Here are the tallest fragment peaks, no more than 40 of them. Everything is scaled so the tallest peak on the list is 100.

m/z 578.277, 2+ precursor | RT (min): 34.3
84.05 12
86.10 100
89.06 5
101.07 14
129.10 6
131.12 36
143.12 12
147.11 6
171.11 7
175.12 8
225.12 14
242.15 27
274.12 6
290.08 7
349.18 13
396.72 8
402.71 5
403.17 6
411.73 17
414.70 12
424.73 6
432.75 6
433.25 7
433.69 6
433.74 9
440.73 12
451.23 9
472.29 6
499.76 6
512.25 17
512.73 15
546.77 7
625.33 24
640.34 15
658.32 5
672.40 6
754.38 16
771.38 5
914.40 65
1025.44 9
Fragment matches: y1 +R = 175.12 | y3 +SS = 349.18 | y4 +Y = 512.25 | y5 +L = 625.33 | y6 +E = 754.38 | y7 +C(cam) = 914.40 | b2 +LQ = 242.15 | y8-NH3 = 1025.44 | y8-H2O 2+ = 512.73 | b2-NH3 = 225.12 | int C(cam)E = 290.08 | int C(cam)EL = 403.17 | imm. E-H2O = 84.05 | imm. L/I = 86.10 | imm. Q = 101.07
Interpretation: LQC(cam)ELYSSR
Estimated confidence: very high, 99%
Alternatives: none close
Elemental formula: C48H78N14O17S; Intensity explained: 61%; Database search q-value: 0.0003; Order not fixed by the main ion series: L1-Q2

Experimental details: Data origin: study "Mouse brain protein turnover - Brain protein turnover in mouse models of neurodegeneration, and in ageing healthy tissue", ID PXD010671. The sample analysed here came from Mus musculus. Experimental condition: medium: heavy lysine (13C6-lysine) diet. The enzyme used for digestion was trypsin. The mass spectrometer used was Q Exactive, with HCD as the fragmentation method.